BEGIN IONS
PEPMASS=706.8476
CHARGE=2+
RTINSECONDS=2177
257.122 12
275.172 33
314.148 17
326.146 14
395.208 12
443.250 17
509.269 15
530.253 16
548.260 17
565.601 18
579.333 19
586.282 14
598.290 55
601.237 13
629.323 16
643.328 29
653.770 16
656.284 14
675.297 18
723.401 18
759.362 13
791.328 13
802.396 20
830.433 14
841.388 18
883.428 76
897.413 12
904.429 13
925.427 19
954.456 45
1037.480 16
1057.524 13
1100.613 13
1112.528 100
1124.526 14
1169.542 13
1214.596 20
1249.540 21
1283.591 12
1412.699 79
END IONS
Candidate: AGATGTAC[Carbamidomethyl]TLFSQK
Probability: 0.99
Could also be: -
Mods: carbamidomethylation on C8
Molecular formula: C59H97N17O21S
Calculated monoisotopic mass: 1411.6766 Da
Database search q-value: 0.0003
Neutral mass: 1411.681 Da
Explained peaks:
275.172	y2
509.269	y4
530.253	b7
548.260	y10-NH3^2+
598.290	y11-H2O^2+
723.401	y6
791.328	b9
883.428	y7
904.429	b10
954.456	y8
1112.528	y10
1249.540	b13-NH3

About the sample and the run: The digesting enzyme was trypsin. Which instrument? timsTOF Pro.